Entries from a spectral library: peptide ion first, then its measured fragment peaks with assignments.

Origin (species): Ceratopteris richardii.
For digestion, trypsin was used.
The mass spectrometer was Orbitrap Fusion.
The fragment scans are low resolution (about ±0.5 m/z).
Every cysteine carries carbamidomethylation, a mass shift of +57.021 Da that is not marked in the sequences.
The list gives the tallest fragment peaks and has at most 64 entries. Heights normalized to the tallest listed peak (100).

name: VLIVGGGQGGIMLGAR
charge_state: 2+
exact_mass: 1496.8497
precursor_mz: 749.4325
moz: [303.1, 326.3, 416.2, 425.3, 454.4, 482.2, 539.4, 547.3, 548.3, 586.7, 587.4, 596.4, 634.8, 643.2, 643.8, 653.2, 654.1, 660.3, 685.4, 690.5, 699.9, 707.6, 717.3, 718.4, 719.5, 724.4, 725.4, 731.1, 731.9, 740.1, 740.9, 774.4, 775.4, 781.4, 838.2, 874.3, 899.5, 900.4, 902.5, 903.6, 920.9, 926.3, 927.4, 951.6, 952.6, 959.4, 960.4, 980.6, 1012.5, 1013.6, 1016.5, 1017.5, 1073.5, 1074.5, 1082.5, 1083.5, 1172.6, 1173.6, 1195.6, 1196.7, 1255.6, 1285.6, 1323.6, 1324.7]
relInt: [15, 23, 18, 12, 7, 14, 8, 39, 9, 40, 26, 15, 7, 50, 43, 11, 11, 8, 8, 7, 12, 7, 31, 11, 9, 22, 11, 16, 22, 38, 33, 49, 19, 8, 7, 8, 20, 14, 21, 10, 8, 10, 13, 27, 9, 26, 10, 10, 12, 8, 45, 22, 100, 74, 19, 13, 44, 16, 32, 14, 9, 7, 9, 9]
annotation: ["y3", "b3", "y4", "b4", "a5", "b5", "b6", "y5", "y5 M+1", "y13(2+)", null, "b7", null, "y14(2+)", null, null, null, "y6", null, null, "y15(2+)", null, "y7", "y7 M+1", null, "b8", "b8 M+1", null, null, "precursor-18(2+)", null, "y8", "y8 M+1", "b9", null, null, null, null, "y9", "y9 M+1", null, null, null, "b11", "b11 M+1", "y10", "y10 M+1", null, null, null, "y11", "y11 M+1", "y12", "y12 M+1", "b12", "b12 M+1", "y13", "y13 M+1", "b13", "b13 M+1", null, "y14", "b15", "b15 M+1"]
Confidence: almost certain, 99%

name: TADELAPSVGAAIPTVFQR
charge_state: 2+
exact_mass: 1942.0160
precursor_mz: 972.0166
moz: [450.3, 583.2, 596.3, 601.3, 635.3, 672.2, 673.3, 674.1, 707.6, 747.4, 748.4, 763.5, 764.5, 772.6, 785.2, 797.8, 806.6, 822.2, 823.2, 847.7, 860.4, 861.5, 862.7, 866.5, 872.3, 873.3, 877.7, 884.3, 897.8, 929.0, 931.5, 932.6, 936.5, 943.4, 948.0, 948.8, 952.6, 953.7, 954.5, 991.3, 1012.5, 1021.5, 1022.5, 1023.6, 1047.1, 1056.6, 1059.5, 1060.6, 1065.6, 1083.5, 1158.6, 1159.8, 1171.9, 1178.7, 1179.6, 1196.5, 1197.5, 1342.7, 1343.7, 1344.6, 1369.5, 1413.8, 1414.9, 1493.8]
relInt: [8, 17, 4, 12, 4, 7, 16, 17, 6, 100, 20, 57, 9, 8, 4, 4, 6, 11, 37, 6, 19, 9, 6, 14, 10, 10, 5, 14, 5, 7, 11, 5, 4, 7, 6, 4, 5, 17, 11, 5, 7, 10, 15, 5, 5, 4, 46, 19, 4, 11, 5, 4, 4, 25, 5, 56, 22, 98, 54, 5, 4, 16, 9, 9]
annotation: ["y3", "b6-18", null, "b6", null, null, null, null, null, "y6", "y6 M+1", null, null, null, null, null, null, null, null, null, "y7", "y7 M+1", null, null, null, null, null, "b9", null, null, "y8", "y8 M+1", null, null, null, null, null, null, null, null, "b11", null, null, null, null, null, "y10", "y10 M+1", "b12-18", "b12", "y11", "y11 M+1", null, null, null, "b13", "b13 M+1", "y13", "y13 M+1", null, null, "y14", "y14 M+1", "b16"]
Confidence: almost certain, 99%

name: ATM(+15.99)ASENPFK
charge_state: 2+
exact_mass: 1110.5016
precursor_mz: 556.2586
moz: [244.1, 284.1, 304.0, 320.0, 368.3, 391.0, 392.0, 412.4, 413.5, 430.4, 446.6, 460.2, 461.2, 463.1, 465.2, 469.6, 470.3, 492.3, 498.2, 503.1, 504.2, 505.2, 506.3, 507.2, 513.4, 519.1, 520.2, 521.3, 524.3, 528.8, 534.2, 535.1, 537.9, 538.9, 539.8, 542.2, 544.0, 545.0, 546.5, 547.3, 548.2, 549.7, 567.4, 596.4, 634.7, 649.1, 659.1, 693.6, 704.2, 721.3, 722.3, 746.0, 752.1, 783.4, 791.5, 792.4, 793.4, 866.3, 868.6, 874.4, 938.5, 939.3, 965.3, 966.3]
relInt: [8, 4, 6, 5, 13, 50, 5, 13, 7, 8, 15, 6, 14, 5, 8, 18, 60, 8, 11, 9, 7, 13, 6, 5, 5, 5, 10, 13, 11, 14, 4, 8, 27, 27, 8, 6, 26, 16, 22, 100, 12, 10, 5, 8, 5, 5, 5, 11, 7, 38, 10, 7, 5, 4, 7, 42, 11, 5, 6, 5, 5, 6, 6, 11]
annotation: [null, null, null, "b3", null, "b4 or y3", null, null, null, null, null, "b5-18", null, null, null, null, "y8(2+)", null, null, null, null, "y4", null, null, null, null, null, null, null, null, null, null, null, null, null, null, null, null, null, "precursor-18(2+)", null, null, null, null, null, null, null, null, null, "y6", "y6 M+1", null, null, null, null, "y7", "y7 M+1", null, null, null, null, "y8", "b9", null]
Confidence: almost certain, 99%